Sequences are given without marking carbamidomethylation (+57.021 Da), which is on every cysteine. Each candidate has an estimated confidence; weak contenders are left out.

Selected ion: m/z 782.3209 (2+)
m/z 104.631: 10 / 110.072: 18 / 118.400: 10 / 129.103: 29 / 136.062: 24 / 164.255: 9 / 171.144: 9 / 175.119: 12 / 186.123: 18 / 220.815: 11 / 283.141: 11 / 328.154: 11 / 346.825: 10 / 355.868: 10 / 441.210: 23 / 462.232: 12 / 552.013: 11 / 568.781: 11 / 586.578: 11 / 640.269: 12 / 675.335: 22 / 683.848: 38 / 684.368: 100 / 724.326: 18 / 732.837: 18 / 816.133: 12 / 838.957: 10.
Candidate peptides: not identified
Measured neutral mass: 1562.627 Da

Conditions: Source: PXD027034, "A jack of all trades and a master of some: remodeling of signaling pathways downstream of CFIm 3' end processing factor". Origin (species): Homo sapiens. Sample conditions: material: cultured cells (cell line). Run on Q Exactive HF.